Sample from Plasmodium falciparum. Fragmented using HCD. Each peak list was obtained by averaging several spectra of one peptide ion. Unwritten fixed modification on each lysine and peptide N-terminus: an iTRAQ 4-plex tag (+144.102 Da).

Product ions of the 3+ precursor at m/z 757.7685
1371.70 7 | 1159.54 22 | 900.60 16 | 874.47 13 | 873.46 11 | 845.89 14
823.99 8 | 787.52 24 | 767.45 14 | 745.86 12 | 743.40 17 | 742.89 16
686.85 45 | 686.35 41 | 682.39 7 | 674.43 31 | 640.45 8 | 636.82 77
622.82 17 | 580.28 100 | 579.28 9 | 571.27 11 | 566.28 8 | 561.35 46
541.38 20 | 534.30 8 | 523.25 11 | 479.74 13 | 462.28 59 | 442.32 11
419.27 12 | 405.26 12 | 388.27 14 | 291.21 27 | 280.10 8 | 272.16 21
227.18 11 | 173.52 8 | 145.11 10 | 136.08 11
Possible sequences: {"ELRDNADSNIVILLVGNK": "99%"}
Modifications: only the fixed ones | Calculated monoisotopic mass: 2270.2838 Da | Residues the ladder does not order: E1-D7
Fragment assignments: b9++ = 580.28, b10++ = 636.82, y3 = 462.28, y4 = 561.35, b11++ isotope = 686.85, b11++ = 686.35, y5 = 674.43, y1 = 291.21, y6 = 787.52, b9 = 1159.54, b12++ isotope = 743.40, b12++ = 742.89, y7 = 900.60, b7++ = 479.74, y2 = 405.26, internal IL = 227.18, b9-H2O++ = 571.27, b8++ = 523.25, tag ion = 145.11, b11 = 1371.70